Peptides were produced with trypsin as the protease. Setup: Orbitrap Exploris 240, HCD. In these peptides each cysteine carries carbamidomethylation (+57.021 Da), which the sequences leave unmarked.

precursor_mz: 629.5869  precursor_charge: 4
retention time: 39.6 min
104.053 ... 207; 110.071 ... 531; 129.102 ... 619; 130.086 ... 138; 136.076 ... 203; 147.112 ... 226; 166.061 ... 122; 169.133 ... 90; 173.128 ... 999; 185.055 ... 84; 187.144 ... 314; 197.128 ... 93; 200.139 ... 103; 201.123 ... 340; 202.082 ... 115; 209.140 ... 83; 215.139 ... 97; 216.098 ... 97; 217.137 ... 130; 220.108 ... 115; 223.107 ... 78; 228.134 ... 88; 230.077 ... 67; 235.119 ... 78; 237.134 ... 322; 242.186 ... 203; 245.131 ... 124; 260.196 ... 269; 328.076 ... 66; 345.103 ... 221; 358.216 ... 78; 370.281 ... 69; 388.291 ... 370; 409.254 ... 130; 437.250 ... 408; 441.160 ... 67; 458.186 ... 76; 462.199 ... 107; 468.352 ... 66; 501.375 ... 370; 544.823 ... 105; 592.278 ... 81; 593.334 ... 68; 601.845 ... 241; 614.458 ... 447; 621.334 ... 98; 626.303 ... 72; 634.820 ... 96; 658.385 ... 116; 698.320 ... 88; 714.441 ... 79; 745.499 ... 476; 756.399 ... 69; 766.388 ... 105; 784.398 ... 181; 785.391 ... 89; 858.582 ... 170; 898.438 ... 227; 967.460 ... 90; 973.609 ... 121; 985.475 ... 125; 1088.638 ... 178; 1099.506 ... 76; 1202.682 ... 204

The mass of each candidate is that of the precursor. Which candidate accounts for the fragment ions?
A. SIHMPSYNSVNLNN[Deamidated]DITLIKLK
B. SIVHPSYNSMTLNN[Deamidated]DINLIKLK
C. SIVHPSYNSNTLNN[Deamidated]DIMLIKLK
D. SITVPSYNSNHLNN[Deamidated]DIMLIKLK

Best fit: C
The b and y ion matches total 7 for A, 12 for B, 20 for C and 14 for D.

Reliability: 98%
Fragment annotation: 104.053 is Imm-M, 110.071 is Imm-H, 129.102 is y1-H2O, 130.086 is y1-NH3, 136.076 is Imm-Y, 147.112 is y1, 173.128 is a2, 187.144 is int TL-CO, 197.128 is int TL-H2O, 200.139 is int LN-CO, 201.123 is b2, 202.082 is int NS, 209.140 is int VH-CO, 215.139 is int TL, 216.098 is int NT, 217.137 is int IM-CO, 228.134 is int LN, 230.077 is int NN[Deamidated], 235.119 is int HP, 237.134 is int VH, 242.186 is y2-H2O, 245.131 is int IM, 260.196 is y2, 345.103 is int NN[Deamidated]D, 358.216 is int IML, 370.281 is y3-H2O, 388.291 is y3, 409.254 is a4, 437.250 is b4, 458.186 is int LNN[Deamidated]D, 462.199 is int PSYN, 468.352 is int LIKL, 501.375 is y4, 544.823 is y9++, 593.334 is y10-NH3++, 601.845 is y10++, 614.458 is y5, 621.334 is b6, 658.385 is y11++, 745.499 is y6, 756.399 is a7, 766.388 is b7-H2O, 784.398 is b7, 858.582 is y7, 898.438 is b8, 967.460 is b9-H2O, 973.609 is y8, 985.475 is b9, 1088.638 is y9, 1099.506 is b10, 1202.682 is y10